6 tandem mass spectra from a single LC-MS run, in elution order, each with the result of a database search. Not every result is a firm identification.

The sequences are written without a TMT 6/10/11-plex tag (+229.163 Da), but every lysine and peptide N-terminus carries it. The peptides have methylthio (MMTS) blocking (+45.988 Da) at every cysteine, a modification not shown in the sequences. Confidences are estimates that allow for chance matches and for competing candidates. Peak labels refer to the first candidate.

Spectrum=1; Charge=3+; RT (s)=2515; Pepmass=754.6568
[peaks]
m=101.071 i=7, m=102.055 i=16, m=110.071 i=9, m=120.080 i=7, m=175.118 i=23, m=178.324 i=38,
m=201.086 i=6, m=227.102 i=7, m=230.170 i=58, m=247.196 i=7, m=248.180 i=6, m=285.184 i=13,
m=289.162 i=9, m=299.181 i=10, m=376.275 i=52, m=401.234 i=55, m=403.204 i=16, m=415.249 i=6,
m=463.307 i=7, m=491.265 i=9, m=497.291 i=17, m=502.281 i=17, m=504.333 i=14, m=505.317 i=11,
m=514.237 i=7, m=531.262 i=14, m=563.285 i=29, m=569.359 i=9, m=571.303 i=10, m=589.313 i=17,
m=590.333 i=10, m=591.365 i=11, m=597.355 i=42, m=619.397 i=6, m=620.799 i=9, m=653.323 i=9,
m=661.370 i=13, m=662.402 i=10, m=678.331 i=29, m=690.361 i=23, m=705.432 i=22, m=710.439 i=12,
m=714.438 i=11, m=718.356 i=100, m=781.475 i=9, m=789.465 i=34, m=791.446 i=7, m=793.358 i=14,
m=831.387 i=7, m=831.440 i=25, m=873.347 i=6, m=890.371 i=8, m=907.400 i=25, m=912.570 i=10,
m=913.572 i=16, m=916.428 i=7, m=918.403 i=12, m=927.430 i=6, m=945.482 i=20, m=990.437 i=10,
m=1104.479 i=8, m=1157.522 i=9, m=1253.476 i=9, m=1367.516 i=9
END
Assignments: y1 +R at 175.118, y2 +N at 289.162, y3 +N at 403.204, y4 +Q at 531.262, y5 +F at 678.331, y6 +D at 793.358, y7 +N at 907.400, b3 +GAG at 415.249, b4 +S at 502.281, b5 +S at 589.313, b6 +E at 718.356, b7 +I at 831.440, b8 +N at 945.482, y4-NH3 at 514.237, y7-NH3 at 890.371, y8-CH4SO at 990.437, y9-CH4SO at 1104.479, y10-CH4SO at 1253.476, y11-CH4SO at 1367.516, b5-H2O at 571.303, a6 at 690.361, imm(Q) at 101.071, imm(E) at 102.055, imm(F) at 120.080, tag ion at 230.170
Sequences that fit:
* GAGSSEINCNM(ox)NDFQNNR, 99%
Explained intensity: 46%
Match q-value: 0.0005
Source protein: Vacuolar protein sorting 13D (Vps13d, B1ART2)

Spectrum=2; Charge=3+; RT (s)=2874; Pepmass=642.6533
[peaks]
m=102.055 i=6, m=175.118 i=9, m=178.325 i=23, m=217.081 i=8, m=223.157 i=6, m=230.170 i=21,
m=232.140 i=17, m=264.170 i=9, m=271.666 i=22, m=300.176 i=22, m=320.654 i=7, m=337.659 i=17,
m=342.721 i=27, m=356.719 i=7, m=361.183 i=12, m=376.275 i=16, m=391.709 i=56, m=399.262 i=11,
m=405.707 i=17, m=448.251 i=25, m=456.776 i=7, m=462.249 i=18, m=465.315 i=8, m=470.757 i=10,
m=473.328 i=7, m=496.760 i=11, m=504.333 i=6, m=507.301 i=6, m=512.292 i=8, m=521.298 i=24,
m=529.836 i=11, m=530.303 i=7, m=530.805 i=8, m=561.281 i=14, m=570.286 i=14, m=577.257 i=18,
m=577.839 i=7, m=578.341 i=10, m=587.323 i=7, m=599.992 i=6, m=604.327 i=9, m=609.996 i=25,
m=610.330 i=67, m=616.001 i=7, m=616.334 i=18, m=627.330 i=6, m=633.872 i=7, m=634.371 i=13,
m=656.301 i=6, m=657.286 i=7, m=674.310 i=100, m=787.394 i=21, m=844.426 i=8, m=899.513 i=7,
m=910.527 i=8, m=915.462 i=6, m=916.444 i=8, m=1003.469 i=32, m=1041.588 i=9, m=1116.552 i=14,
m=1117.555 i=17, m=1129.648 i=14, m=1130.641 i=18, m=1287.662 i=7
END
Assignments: y1 +R at 175.118, y2 +G at 232.140, y3 +E at 361.183, y5 +SE at 577.257, y6 +P at 674.310, y6++ at 337.659, y7 +L at 787.394, y8 +E at 916.444, y9 +S at 1003.469, y10 +I at 1116.552, b3++ +RSS(ph) at 320.654, b5++ +GL at 405.707, b6++ +I at 462.249, b8++ +SE at 570.286, y6-H2O at 656.301, y6-NH3 at 657.286, b3-H3PO4++ at 271.666, b4-H3PO4++ at 300.176, b5-H3PO4++ at 356.719, b7-H3PO4++ at 456.776, b7-H2O++ at 496.760, b8-H3PO4 at 1041.588, b8-H3PO4++ at 521.298, b8-H2O++ at 561.281, b9-H3PO4++ at 577.839, prec-H3PO4+++ at 609.996, internal SE at 217.081, imm(E) at 102.055, tag ion at 230.170, b9-H3PO4++ isotope at 578.341, y10 isotope at 1117.555
Sequences that fit:
* RSS(ph)GLISELPSEEGR, 75%
* RS(ph)SGLISELPSEEGR, 25%
Source protein: F-actin-uncapping protein LRRC16A (Carmil1, Q6EDY6)

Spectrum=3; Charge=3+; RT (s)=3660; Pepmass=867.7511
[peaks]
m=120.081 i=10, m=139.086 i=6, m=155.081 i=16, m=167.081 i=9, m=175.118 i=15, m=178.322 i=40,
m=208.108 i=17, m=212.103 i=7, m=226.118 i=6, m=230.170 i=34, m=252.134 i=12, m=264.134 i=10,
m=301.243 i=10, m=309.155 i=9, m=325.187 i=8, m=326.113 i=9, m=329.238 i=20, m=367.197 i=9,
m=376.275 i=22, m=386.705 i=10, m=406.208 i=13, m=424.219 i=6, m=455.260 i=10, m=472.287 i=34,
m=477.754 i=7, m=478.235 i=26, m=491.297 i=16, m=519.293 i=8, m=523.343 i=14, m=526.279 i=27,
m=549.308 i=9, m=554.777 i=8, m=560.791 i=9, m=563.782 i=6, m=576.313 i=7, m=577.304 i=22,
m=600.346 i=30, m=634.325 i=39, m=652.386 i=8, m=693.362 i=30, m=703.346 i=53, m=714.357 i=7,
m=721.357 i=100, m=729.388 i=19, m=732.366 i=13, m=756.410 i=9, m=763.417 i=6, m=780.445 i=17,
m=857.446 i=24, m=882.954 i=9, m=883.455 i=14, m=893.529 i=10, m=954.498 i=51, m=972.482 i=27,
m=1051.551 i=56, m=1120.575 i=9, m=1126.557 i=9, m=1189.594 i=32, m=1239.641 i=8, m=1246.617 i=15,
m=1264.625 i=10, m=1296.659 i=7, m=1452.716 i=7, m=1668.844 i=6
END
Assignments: y1 +R at 175.118, y4 +PSL at 472.287, y6 +GA at 600.346, y7 +E at 729.388, y9 +GA at 857.446, y10 +P at 954.498, y10++ at 477.754, y11 +P at 1051.551, y11++ at 526.279, b1 +V at 329.238, b2 +C at 478.235, b3 +V at 577.304, b4 +G at 634.325, b5 +S at 721.357, b8 +PPG at 972.482, b10 +PG at 1126.557, b11 +L at 1239.641, b12 +G at 1296.659, y4-NH3 at 455.260, y12-H3PO4 at 1120.575, y12-H3PO4++ at 560.791, y14-H3PO4 at 1264.625, b5-H2O at 703.346, b14-H3PO4 at 1452.716, a1 at 301.243, a3 at 549.308, a5 at 693.362, internal PG at 155.081, internal GPG at 212.103, internal PGA at 226.118, internal PPG at 252.134, internal PGPG at 309.155, internal GPGL at 325.187, internal PPGPG at 406.208, internal PPGPGL at 519.293, tag ion at 230.170
Sequences that fit:
* VCVGSPPGPGLGSS(ph)PPGAEGAPSLR, 95%
Explained intensity: 69%
Source protein: Serine/threonine-protein kinase ULK2 (Ulk2, Q9QY01)

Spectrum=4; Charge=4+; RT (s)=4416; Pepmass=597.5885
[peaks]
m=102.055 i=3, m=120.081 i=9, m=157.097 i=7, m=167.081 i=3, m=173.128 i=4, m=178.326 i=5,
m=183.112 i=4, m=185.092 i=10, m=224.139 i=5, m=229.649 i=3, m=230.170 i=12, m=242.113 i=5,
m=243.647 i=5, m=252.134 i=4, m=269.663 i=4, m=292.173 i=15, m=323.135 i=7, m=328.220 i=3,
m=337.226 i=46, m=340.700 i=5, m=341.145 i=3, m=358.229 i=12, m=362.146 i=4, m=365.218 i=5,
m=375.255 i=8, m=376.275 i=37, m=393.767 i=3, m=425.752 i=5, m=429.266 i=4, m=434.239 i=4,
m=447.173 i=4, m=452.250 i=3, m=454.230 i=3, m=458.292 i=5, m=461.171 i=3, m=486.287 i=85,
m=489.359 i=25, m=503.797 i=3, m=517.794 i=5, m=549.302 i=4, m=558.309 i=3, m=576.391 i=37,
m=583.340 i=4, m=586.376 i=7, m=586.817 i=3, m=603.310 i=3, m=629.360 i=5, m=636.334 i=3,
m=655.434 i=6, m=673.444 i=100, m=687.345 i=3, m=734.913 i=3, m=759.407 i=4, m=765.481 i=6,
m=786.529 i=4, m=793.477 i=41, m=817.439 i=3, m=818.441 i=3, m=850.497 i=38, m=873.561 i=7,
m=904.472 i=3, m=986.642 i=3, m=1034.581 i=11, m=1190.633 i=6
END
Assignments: y1 +K at 376.275, y2 +L at 489.359, y3 +S at 576.391, y4 +P at 673.444, y4++ at 337.226, y5 +L at 786.529, y5++ at 393.767, y6 +S at 873.561, y7 +L at 986.642, b1 +Q at 358.229, b2 +Q at 486.287, b3 +P at 583.340, b5 +PL at 793.477, b6 +G at 850.497, b8 +PS at 1034.581, y4-H2O at 655.434, y4-H2O++ at 328.220, b10-H3PO4 at 1190.633, a2 at 458.292, a5 at 765.481, internal PS-CO at 157.097, internal PS-H2O at 167.081, internal PS at 185.092, internal GPS at 242.113, internal PPLG at 365.218, internal PLGPS at 452.250, internal PPLGPS at 549.302, tag ion at 230.170
Sequences that fit:
* QQPPLGPSSS(ph)LLSLPSLK, 55%
* QQPPLGPSS(ph)SLLSLPSLK, 45%
Source protein: TBC1 domain family member 10B (Tbc1d10b, Q8BHL3)

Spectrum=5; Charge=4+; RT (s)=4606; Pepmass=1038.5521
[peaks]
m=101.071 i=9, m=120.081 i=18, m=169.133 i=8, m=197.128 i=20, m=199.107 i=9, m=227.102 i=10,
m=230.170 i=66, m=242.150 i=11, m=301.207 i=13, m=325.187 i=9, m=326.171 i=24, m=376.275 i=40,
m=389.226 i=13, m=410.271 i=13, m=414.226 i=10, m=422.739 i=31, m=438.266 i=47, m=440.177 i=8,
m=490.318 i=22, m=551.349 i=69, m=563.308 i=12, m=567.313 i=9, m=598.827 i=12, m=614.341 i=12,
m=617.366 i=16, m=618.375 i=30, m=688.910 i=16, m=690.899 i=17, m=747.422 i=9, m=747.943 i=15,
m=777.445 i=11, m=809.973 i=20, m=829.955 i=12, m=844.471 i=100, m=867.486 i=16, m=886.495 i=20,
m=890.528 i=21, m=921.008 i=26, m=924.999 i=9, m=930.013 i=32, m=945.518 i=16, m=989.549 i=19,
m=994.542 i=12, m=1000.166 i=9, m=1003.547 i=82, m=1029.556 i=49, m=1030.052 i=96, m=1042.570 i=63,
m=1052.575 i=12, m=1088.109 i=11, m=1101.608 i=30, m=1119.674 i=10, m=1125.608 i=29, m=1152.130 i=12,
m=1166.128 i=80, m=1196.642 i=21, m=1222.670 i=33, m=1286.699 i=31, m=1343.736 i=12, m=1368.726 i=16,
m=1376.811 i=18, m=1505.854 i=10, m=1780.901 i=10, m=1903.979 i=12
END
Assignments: y1 +K at 376.275, y2 +N at 490.318, y3 +Q at 618.375, y4 +E at 747.422, y5 +P at 844.471, y5++ at 422.739, y6 +T at 945.518, y7 +P at 1042.570, b1 +A at 301.207, b2 +H at 438.266, b3 +L at 551.349, b5 +PE at 777.445, b5++ at 389.226, b6 +L at 890.528, b13++ at 829.955, b14++ +L at 886.495, b15++ +S at 930.013, b16++ +F at 1003.547, b18++ +PV at 1101.608, b19++ +E at 1166.128, b20++ +I at 1222.670, b21++ +Q at 1286.699, y5-NH3++ at 414.226, y8-H3PO4++ at 563.308, y9-H3PO4 at 1196.642, y9-H3PO4++ at 598.827, y11-H3PO4 at 1368.726, b15-H2O++ at 921.008, b16-H2O++ at 994.542, a2 at 410.271, internal PV-CO at 169.133, internal PV at 197.128, internal PT at 199.107, internal PE at 227.102, internal IQ at 242.150, internal PVE at 326.171, internal PVEIQ at 567.313, imm(Q) at 101.071, imm(F) at 120.081, tag ion at 230.170
Sequences that fit:
* AHLPELPSADRELLSFPVEIQITAAT(ph)PTPEQNK, 99%
Explained intensity: 71%
Source protein: Isoform 3 of Titin (Ttn, A2ASS6-3)

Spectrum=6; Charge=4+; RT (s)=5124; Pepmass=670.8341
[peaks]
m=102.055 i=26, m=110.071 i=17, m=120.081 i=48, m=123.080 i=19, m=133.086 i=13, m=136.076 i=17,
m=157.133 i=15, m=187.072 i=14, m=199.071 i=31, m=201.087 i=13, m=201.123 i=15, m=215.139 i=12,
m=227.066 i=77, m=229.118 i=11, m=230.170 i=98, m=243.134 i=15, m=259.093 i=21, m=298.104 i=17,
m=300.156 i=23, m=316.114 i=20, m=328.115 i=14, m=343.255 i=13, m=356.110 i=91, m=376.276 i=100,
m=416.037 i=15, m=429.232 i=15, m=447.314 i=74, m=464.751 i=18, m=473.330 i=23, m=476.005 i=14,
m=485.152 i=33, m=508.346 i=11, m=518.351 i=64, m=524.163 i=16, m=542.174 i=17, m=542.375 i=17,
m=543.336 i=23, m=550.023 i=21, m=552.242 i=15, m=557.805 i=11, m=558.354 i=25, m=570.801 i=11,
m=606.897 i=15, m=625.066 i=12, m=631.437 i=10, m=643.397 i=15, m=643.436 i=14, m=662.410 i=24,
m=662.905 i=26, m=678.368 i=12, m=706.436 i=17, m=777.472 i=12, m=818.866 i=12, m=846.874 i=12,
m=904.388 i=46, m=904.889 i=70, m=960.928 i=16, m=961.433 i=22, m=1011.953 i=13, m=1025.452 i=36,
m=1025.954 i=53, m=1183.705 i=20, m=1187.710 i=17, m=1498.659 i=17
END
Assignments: y1 +K at 376.276, y2 +A at 447.314, y3 +A at 518.351, y4 +L at 631.437, b1 +L at 343.255, b4 +LSY at 706.436, b5 +A at 777.472, b10 at 1498.659, b12++ +HG at 846.874, b13++ +D at 904.388, b14++ +L at 960.928, b15++ +E at 1025.452, imm(E) at 102.055, imm(H) at 110.071, imm(Y) at 136.076, tag ion at 230.170, b13++ isotope at 904.889, b14++ isotope at 961.433, b15++ isotope at 1025.954
Sequences that fit:
* LLSYASY(ph)CIEHGDLELAAK, 95%
Explained intensity: 44%
Source protein: MICOS complex subunit Mic60 (Immt, Q8CAQ8)

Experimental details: Species of origin: Mus musculus. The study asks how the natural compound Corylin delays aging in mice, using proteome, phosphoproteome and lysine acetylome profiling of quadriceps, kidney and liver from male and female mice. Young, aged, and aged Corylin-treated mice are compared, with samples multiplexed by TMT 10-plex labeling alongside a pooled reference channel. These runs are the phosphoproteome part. The sample: strain: C57BL/6J; material: quadriceps muscle; extract: TiO2 phosphopeptide enrichment (acetyl-lysine flow-through); sex: female; mixed groups: young, aged, aged + Corylin, pooled reference. The protein sample was treated with trypsin for digestion. Source instrument: Orbitrap Fusion Lumos.